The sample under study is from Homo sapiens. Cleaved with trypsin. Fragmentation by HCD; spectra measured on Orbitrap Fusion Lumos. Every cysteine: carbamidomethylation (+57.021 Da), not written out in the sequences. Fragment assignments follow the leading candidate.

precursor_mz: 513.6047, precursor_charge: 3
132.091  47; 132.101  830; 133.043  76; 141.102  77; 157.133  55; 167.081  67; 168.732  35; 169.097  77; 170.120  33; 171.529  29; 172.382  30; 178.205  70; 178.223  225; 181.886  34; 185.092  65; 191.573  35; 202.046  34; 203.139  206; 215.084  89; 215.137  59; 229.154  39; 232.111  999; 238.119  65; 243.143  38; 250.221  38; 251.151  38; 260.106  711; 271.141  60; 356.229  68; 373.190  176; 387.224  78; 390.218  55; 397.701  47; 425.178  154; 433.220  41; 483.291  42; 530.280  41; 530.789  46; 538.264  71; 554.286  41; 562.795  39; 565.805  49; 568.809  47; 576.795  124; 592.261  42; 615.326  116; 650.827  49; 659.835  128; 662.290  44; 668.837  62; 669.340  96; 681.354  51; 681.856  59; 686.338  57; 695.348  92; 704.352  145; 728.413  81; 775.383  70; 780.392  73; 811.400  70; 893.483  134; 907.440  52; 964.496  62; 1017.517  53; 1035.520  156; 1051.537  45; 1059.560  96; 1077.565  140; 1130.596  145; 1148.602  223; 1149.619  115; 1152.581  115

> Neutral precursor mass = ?
(m/z − 1.00728) × 3 = 1537.792 Da.

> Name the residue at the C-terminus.
Leucine or isoleucine [L/I].

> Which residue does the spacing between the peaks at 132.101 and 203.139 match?
Between the peaks lies a gap of 71.038, matching alanine (A), for which the residue mass is 71.037.

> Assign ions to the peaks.
132.101 (y1) | 203.139 (y2) | 387.224 (y4) | 811.400 (y8) | 260.106 (b2) | 373.190 (b3) | 615.326 (b4) | 728.413 (b5) | 1051.537 (b8) | 1152.581 (b9) | 576.795 (b9^2) | 668.837 (b11^2) | 704.352 (b12^2) | 1148.602 (y10-H2O) | 659.835 (b11-H2O^2) | 695.348 (b12-H2O^2) | 133.043 (a1) | 232.111 (a2) | 167.081 (int PS-H2O) | 185.092 (int PS) | 356.229 (int LK[GG]) | 425.178 (int GEHT) | 669.340 (b11^2 M+1)

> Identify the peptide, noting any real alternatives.
CVLK[GG]IGEHTPSAL
Conf.: 0.99

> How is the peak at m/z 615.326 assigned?
m/z 615.326, ion b4, the first 4 residues (CVLK), charge 1+.

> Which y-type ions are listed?
y1, y2, y4 and y8.

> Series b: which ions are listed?
b2, b3, b4, b5, b8, b9, b11 and b12.

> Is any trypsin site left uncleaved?
There are none.